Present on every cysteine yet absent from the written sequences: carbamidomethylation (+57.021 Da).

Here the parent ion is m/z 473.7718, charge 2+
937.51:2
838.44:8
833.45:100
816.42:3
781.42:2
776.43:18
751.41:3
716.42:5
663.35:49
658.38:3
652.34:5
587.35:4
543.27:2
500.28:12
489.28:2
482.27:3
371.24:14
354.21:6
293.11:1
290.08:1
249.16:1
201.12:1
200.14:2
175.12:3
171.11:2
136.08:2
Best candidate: IGLYEPVR (0.99)
Chemical formula: C44H71N11O12; Monoisotopic mass: 945.5284 Da; Explained intensity: 84%; Backbone bonds with an ion: 6 of 7; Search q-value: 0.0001; Protein: Uncharacterized protein (CHLRE_06g278750v5, A8J1X0); Neutral mass: 945.529 Da; Stretches of unproven order: P6-V7
Explained peaks: 175.12 [y1] | 371.24 [y3] | 500.28 [y4] | 663.35 [y5] | 776.43 [y6] | 833.45 [y7] | 171.11 [b2] | 354.21 [y3-NH3] | 482.27 [y4-H2O] | 816.42 [y7-NH3] | 293.11 [YE internal] | 136.08 [Imm-Y]

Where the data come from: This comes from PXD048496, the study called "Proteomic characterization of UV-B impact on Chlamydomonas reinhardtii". The material is from Chlamydomonas reinhardtii. Protein digestion was performed with trypsin. For these measurements the instrument was Q Exactive HF.